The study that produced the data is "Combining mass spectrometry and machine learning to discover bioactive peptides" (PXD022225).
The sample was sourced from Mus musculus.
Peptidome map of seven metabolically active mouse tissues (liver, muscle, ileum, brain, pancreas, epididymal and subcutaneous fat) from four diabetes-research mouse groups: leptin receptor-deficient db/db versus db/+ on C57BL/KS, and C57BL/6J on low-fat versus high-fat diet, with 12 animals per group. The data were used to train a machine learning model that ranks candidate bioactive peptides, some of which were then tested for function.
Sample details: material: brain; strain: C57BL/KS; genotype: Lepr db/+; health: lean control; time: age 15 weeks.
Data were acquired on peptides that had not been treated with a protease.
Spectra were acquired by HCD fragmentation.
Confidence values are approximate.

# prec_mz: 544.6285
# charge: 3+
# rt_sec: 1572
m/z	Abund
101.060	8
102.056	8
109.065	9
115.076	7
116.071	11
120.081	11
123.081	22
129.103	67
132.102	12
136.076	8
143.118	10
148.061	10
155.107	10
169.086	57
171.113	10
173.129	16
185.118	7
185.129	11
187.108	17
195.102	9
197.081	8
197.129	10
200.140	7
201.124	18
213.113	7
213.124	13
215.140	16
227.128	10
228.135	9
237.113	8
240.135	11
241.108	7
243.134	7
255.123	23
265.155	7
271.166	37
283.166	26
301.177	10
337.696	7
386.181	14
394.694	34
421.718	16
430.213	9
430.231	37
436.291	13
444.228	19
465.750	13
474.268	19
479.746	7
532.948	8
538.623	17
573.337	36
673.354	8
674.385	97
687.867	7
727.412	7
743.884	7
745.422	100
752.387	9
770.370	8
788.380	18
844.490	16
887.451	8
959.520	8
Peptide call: KESKEADVATVRLGE
Probability correct: 99%
PTMs: none
Formula: C68H118N20O26
Theoretical neutral mass: 1630.8526 Da
Error: +6.8 ppm
Source protein: Secretogranin-1 (Chgb, P16014)
Protein positions: 316-330
Species: Mus musculus
Observed mass: 1630.864 Da
Explained peaks:
mz,ion
745.42,y7
674.39,y6
573.34,y5
394.69,b7²⁺
444.23,b8²⁺
474.27,y4
201.12,int TV
788.38,b7
538.62,parent-H2O³⁺
173.13,int TV-CO
844.49,y8
386.18,b7-NH3²⁺
240.14,b2-H2O
171.11,int VA
148.06,y1
143.12,int VA-CO
228.14,b4-H2O²⁺
752.39,y14²⁺
770.37,b7-H2O
887.45,b8
673.35,b6
959.52,y9
102.06,imm. E
479.75,b9²⁺
727.41,y7-H2O
687.87,y13²⁺
337.70,y6²⁺